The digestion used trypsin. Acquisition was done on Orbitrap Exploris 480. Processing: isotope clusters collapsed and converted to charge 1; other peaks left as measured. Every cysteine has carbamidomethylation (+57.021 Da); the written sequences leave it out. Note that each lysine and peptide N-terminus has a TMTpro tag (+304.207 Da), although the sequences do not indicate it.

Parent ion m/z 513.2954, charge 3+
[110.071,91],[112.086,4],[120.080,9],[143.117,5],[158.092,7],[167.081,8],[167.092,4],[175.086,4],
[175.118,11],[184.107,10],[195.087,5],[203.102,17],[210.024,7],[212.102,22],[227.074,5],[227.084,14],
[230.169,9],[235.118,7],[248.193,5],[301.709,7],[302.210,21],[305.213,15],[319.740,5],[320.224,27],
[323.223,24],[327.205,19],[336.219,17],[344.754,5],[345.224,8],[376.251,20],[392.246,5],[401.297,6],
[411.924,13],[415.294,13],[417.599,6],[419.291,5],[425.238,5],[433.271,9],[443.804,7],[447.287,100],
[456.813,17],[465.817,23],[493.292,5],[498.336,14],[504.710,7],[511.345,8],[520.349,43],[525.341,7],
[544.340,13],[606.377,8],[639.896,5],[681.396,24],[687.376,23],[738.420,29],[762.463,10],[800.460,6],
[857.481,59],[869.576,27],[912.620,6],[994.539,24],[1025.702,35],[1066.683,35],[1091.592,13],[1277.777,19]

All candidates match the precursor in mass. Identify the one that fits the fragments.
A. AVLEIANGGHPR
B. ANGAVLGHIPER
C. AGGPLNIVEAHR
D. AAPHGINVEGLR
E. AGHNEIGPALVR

D, sequence AAPHGINVEGLR.

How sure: almost certain
Annotated peaks:
175.118,y1
345.224,y3
687.376,y6
800.460,y7
857.481,y8
994.539,y9
1091.592,y10
376.251,b1
447.287,b2
544.340,b3
681.396,b4
738.420,b5
158.092,y1-NH3
419.291,a2
167.092,int HG-CO
195.087,int HG
235.118,int PH
110.071,immonium H
112.086,immonium R-NH3
305.213,whole tag